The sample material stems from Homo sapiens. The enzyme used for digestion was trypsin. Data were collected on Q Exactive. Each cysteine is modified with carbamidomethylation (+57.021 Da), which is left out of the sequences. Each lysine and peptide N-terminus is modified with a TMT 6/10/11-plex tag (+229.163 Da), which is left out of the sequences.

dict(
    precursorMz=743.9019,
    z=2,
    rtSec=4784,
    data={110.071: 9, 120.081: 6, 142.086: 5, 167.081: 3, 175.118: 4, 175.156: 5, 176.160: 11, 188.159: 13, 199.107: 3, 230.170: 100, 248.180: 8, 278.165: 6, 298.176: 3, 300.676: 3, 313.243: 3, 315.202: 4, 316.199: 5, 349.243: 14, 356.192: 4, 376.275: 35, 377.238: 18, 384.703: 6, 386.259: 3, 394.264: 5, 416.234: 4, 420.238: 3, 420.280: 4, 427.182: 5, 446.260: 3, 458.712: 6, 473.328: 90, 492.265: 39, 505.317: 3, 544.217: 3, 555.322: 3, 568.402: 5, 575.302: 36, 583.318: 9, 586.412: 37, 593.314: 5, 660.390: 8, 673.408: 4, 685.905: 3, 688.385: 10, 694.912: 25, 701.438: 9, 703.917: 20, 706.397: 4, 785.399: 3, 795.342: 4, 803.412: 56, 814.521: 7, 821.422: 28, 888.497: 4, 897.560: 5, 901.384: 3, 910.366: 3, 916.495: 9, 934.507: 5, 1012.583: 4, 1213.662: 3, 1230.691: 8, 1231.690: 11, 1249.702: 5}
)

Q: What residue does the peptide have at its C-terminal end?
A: The residue is lysine (K).

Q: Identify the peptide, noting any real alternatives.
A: FDT[Phospho]LDLPK [very strong, 99%]

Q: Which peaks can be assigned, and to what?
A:
cleaved tag: 230.170
y2: 473.328
b5-H3PO4: 803.412
b2: 492.265
y3: 586.412
b3-H3PO4: 575.302
y1: 376.275
precursor-H3PO4++: 694.912
b1: 377.238
a1: 349.243
b4-H3PO4: 688.385
b6-H3PO4: 916.495
y4: 701.438
y5: 814.521
imm. F: 120.081
y3-H2O: 568.402
y6-H3PO4: 897.560
y7-H3PO4: 1012.583
b5: 901.384

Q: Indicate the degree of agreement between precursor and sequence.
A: The deviation from the calculated m/z of 743.9016 is +0.4 ppm.

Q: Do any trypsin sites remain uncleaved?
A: Zero.

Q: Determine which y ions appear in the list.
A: y1, y2, y3, y4 and y5.